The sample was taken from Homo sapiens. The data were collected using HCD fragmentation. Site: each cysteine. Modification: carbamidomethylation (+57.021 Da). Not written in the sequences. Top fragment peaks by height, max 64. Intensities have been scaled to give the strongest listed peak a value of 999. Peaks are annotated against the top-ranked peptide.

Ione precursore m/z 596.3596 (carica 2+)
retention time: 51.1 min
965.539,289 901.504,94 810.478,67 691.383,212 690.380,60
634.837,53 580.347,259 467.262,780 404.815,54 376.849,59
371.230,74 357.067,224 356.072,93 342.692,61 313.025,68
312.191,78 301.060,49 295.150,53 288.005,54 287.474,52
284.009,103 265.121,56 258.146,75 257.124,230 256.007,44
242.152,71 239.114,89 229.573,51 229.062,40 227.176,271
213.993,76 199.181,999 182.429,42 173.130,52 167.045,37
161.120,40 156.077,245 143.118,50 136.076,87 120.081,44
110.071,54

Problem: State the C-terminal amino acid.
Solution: Histidine, written H.

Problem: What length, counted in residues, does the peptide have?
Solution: Its length is 11 residues.

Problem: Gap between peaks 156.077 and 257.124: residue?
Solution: Spacing 101.047 -> threonine (T), residue mass 101.048.

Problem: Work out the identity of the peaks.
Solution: y1 = 156.077 | y2 = 257.124 | y4 = 467.262 | y5 = 580.347 | y9 = 965.539 | b2 = 227.176 | b4 = 371.230 | y2-H2O = 239.114 | y6-NH3 = 691.383 | a2 = 199.181 | int IQ = 242.152 | int ISG = 258.146 | int PLT = 312.191 | imm. H = 110.071

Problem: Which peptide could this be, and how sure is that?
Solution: LISGIQLPLTH
How sure: confident